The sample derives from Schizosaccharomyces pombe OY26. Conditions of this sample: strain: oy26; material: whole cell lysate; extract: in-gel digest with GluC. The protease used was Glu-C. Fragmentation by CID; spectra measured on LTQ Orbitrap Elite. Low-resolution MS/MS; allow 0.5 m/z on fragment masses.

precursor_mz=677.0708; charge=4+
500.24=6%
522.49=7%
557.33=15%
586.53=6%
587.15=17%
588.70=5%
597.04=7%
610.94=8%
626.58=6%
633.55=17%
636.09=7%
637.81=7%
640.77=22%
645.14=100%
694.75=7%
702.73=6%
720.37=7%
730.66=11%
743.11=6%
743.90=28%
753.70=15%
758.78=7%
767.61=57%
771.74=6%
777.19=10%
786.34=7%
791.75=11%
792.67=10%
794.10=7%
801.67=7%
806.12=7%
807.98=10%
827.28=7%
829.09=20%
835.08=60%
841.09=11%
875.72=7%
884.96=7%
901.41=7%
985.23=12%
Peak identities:
557.33: b_6-17 or y_5-17
610.94: b_12(2+)
730.66: y_20(3+) or b_21(3+)
767.61: b_15(2+)
794.10: y_14(2+)
841.09: b_16(2+)
901.41: y_16(2+)
985.23: b_19(2+)
Peptide matches:
1. SVSSRGSSRSQTPSEFSSNYGGRRE (highly likely, 90%)
Modified residues: none | Calculated mass: 2704.2549 Da | Backbone bonds with an ion: 6 of 24 | Source protein: ATP-dependent RNA helicase ded1 (ded1, O13370) | Precursor neutral mass: 2704.254 Da | Residues whose order the peaks leave open: S1-R9, S10-Q11, P13-E15, S17-N19, Y20-E25